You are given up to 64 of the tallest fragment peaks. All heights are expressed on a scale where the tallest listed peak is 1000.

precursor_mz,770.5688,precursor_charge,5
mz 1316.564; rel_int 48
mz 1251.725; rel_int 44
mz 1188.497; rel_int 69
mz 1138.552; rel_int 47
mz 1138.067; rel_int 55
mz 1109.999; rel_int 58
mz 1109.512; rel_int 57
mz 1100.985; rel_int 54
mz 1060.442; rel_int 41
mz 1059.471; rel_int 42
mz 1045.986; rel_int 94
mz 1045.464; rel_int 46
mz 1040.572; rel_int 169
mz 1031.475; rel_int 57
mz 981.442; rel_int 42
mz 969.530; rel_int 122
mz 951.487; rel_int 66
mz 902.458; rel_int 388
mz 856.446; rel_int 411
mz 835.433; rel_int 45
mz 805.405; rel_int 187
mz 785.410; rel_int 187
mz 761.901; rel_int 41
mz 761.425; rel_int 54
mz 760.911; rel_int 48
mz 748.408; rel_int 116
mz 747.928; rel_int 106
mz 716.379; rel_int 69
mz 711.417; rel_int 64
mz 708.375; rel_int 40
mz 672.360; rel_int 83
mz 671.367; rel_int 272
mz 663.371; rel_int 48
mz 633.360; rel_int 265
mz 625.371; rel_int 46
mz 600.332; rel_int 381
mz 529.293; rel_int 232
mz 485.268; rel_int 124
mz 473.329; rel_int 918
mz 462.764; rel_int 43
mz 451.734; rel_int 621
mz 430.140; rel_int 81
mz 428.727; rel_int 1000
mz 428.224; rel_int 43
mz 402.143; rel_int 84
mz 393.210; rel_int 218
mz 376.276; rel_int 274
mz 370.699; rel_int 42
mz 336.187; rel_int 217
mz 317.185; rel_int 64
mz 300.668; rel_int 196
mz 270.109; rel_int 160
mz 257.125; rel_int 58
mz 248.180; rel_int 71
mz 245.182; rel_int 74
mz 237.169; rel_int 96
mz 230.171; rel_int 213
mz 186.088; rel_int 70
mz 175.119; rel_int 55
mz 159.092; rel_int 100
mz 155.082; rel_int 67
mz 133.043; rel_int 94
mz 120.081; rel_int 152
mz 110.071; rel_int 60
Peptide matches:
* [TMT6plex]-GGGQAANALAFGNSWQEETRPGC[Carbamidomethyl]GATEPGDC[Carbamidomethyl]PK[TMT6plex] (90%)
Formula: C156[13C]8H252N46[15N]2O55S2
Precursor error: +0.7 ppm
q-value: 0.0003
Taxon: Homo sapiens
Order not shown by the fragments: G1-Q4, F11-W15, E17-R20, P21-E27, G29-D30
What each peak is:
y1 376.28
y2 473.33
y2^2 237.17
y3 633.36
y3^2 317.19
y5 805.41
y6 902.46
y6^2 451.73
y17^2 1045.46
y18^2 1109.51
b4 529.29
b5 600.33
b6 671.37
b7 785.41
b8 856.45
b9 969.53
b10 1040.57
b20^2 1138.07
y18-NH3^2 1100.99
internal PG 155.08
internal GQ 186.09
internal GQA 257.13
internal PGD 270.11
internal PGDC[Carbamidomethyl] 430.14
immonium F 120.08
immonium C(cam) 133.04
immonium W 159.09
cleaved tag 230.17

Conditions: The specimen is from Homo sapiens. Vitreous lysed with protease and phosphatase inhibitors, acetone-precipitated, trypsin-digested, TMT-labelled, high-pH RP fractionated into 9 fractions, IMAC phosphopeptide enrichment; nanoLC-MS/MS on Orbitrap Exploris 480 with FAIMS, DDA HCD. Experimental condition: material: vitreous humor. The digest was prepared with trypsin. Instrument: Orbitrap Exploris 480, HCD.